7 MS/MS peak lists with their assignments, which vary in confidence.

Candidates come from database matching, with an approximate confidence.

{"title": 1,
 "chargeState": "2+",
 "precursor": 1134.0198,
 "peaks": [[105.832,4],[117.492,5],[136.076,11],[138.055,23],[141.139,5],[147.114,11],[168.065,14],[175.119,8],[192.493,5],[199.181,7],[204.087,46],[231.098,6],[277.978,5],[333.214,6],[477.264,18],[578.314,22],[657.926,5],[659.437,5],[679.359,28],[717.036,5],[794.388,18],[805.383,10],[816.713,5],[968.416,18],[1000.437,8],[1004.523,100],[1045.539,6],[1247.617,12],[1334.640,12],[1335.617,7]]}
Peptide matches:
- TESGSTQGGQSGGEPLDTTGSSVK - probable
Precursor neutral mass: 2266.025 Da
Explained peaks: y1 at 147.114, y3 at 333.214, y5 at 477.264, y6 at 578.314, y7 at 679.359, y8 at 794.388, y10 at 1004.523, y13 at 1247.617, y14 at 1334.640, b2 at 231.098

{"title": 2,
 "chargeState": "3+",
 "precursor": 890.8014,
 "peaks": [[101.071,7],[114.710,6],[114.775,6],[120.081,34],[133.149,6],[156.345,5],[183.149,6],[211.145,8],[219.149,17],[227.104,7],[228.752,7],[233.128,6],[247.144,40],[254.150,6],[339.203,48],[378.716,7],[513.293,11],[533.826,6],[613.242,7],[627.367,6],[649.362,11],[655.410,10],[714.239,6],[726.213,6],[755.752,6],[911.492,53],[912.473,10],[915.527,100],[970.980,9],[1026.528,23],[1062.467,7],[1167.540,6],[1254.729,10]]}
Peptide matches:
- VFLTGLVSPESLNSTVDPFALHNGR - possible
Precursor neutral mass: 2669.382 Da
Explained peaks: y8 at 911.492, y9 at 1026.528, y18(2+) at 970.980, b2 at 247.144, a2 at 219.149, imm(F) at 120.081

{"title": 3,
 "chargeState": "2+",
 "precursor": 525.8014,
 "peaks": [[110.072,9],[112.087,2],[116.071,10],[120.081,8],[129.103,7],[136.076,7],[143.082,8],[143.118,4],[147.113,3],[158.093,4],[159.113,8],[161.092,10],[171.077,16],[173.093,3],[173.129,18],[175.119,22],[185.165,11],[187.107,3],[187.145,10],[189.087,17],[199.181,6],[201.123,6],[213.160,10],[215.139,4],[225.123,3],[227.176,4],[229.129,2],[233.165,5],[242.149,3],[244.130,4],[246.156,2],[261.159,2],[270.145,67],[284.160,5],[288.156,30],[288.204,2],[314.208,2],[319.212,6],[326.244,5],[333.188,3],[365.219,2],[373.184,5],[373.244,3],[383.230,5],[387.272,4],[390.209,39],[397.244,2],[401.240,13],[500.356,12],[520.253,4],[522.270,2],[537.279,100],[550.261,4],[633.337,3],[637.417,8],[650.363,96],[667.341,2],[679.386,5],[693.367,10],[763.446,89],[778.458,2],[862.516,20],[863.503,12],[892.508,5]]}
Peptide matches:
- STVLLFGSAR - confident
Precursor neutral mass: 1049.588 Da
Explained peaks: y1 at 175.119, y2 at 246.156, y3 at 333.188, y4 at 390.209, y5 at 537.279, y6 at 650.363, y7 at 763.446, y8 at 862.516, b2 at 189.087, b3 at 288.156, b4 at 401.240, y1-NH3 at 158.093, y2-NH3 at 229.129, y4-NH3 at 373.184, y5-NH3 at 520.253, y6-NH3 at 633.337, b2-H2O at 171.077, b3-H2O at 270.145, b4-H2O at 383.230, a2 at 161.092, a4 at 373.244, int. TV-CO at 173.129, int. VL-CO at 185.165, int. LL-CO at 199.181, int. TV at 201.123, int. VL at 213.160, int. LL at 227.176, int. LF-CO at 233.165, int. LF at 261.159, int. TVL at 314.208, int. VLL at 326.244, imm(R-NH3) at 112.087, imm(F) at 120.081

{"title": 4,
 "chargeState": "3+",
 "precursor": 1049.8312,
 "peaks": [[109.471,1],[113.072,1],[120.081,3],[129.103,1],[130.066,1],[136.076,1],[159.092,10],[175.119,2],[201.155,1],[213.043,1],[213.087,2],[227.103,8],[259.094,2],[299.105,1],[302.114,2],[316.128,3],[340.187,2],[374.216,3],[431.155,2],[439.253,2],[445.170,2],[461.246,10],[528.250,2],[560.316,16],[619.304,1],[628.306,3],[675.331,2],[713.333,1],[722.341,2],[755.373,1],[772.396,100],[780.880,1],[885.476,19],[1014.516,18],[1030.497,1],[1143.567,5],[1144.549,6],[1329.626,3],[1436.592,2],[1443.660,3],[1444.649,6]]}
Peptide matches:
- GMPEIVKDVEDTELFDWEEIPDVSAQR - confident
Precursor neutral mass: 3146.472 Da
Explained peaks: y1 at 175.119, y3 at 374.216, y4 at 461.246, y5 at 560.316, y6 at 675.331, y7 at 772.396, y8 at 885.476, y9 at 1014.516, y10 at 1143.567, y11 at 1329.626, y12 at 1444.649, b5 at 528.250, b13 at 1443.660, b13(2+) at 722.341, y7-NH3 at 755.373, b13-H2O(2+) at 713.333, int. PD at 213.087, int. PE at 227.103, int. EE at 259.094, int. DW at 302.114, int. WE at 316.128, int. PEI at 340.187, int. DWE at 431.155, int. PEIV at 439.253, int. WEE at 445.170, imm(F) at 120.081, imm(W) at 159.092

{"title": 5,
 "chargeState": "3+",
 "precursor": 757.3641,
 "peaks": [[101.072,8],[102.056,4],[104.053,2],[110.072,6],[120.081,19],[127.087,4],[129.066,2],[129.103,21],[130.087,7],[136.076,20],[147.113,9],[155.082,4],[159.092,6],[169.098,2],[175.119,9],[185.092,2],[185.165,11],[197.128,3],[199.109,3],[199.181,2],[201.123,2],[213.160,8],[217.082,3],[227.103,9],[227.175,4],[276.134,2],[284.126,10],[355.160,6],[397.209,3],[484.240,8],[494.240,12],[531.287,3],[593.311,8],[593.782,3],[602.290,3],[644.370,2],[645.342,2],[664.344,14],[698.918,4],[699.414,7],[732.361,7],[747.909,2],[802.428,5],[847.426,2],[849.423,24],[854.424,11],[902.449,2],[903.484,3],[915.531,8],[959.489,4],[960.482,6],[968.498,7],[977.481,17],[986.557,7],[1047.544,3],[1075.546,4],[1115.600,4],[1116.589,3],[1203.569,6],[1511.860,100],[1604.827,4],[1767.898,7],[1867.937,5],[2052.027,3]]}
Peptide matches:
- IVESFQFTDPEQGQAVTMSR - probable
Precursor neutral mass: 2269.070 Da
Explained peaks: y1 at 175.119, y4 at 494.240, y5 at 593.311, y6 at 664.344, y8 at 849.423, y9 at 977.481, y11 at 1203.569, y11(2+) at 602.290, b2 at 213.160, y11-NH3(2+) at 593.782, a2 at 185.165, int. PEQ at 355.160, imm(Q) at 101.072, imm(E) at 102.056, imm(M) at 104.053, imm(F) at 120.081

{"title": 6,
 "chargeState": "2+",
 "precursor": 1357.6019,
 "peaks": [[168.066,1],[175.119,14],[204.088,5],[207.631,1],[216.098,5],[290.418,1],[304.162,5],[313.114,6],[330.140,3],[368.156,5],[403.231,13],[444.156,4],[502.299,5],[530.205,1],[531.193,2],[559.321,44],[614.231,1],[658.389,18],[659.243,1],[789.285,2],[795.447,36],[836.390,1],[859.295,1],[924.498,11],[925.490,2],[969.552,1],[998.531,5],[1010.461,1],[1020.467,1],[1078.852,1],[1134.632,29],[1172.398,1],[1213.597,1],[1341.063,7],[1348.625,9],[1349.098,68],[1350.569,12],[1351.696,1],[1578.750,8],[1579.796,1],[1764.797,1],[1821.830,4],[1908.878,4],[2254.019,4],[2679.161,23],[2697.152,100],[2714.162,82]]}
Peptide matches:
- QSNMSEESGGEGGDTNPLEHVGVVER - confident
Precursor neutral mass: 2713.189 Da
Explained peaks: y1 at 175.119, y2 at 304.162, y3 at 403.231, y4 at 502.299, y5 at 559.321, y6 at 658.389, y7 at 795.447, y8 at 924.498, y10 at 1134.632, y22 at 2254.019, b2 at 216.098, b3 at 330.140, b3-NH3 at 313.114, b4-NH3 at 444.156, b5-H2O at 530.205, b5-NH3 at 531.193, b6-H2O at 659.243, parent-NH3(2+) at 1349.098

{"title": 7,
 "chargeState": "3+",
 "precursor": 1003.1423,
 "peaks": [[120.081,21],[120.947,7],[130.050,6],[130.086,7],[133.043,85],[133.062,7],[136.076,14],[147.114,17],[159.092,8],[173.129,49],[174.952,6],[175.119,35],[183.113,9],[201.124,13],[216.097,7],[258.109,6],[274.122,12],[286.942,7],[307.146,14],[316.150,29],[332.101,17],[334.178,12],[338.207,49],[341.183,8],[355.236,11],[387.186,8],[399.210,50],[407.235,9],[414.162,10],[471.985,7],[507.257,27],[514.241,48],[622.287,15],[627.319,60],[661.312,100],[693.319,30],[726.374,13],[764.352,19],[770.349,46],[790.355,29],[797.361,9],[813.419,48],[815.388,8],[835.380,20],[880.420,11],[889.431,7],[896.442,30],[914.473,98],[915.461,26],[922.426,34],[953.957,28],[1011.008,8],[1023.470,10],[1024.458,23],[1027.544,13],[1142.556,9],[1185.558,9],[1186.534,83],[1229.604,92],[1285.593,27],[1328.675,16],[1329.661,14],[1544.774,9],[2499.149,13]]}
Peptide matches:
- (-17.03)-QLLC(+57.02)GNTSMIFTNSEVSDITSVLDSHR - confident
Precursor neutral mass: 3006.405 Da
Explained peaks: y1 at 175.119, y3 at 399.210, y4 at 514.241, y5 at 627.319, y7 at 813.419, y8 at 914.473, y9 at 1027.544, y11 at 1229.604, y12 at 1328.675, y14 at 1544.774, y16(2+) at 880.420, y17(2+) at 953.957, b3 at 338.207, b7 at 770.349, y8-H2O at 896.442, int. NT at 216.097, int. LC(+57.02) at 274.122, int. SEV at 316.150, int. C(+57.02)GN at 332.101, imm(F) at 120.081, imm(C(cam)) at 133.043

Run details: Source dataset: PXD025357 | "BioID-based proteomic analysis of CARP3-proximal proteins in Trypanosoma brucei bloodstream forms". Source species: Trypanosoma brucei. The protease used was trypsin. Instrument | Q Exactive. Where isotope peaks gave a fragment's charge, it was converted to its singly charged m/z.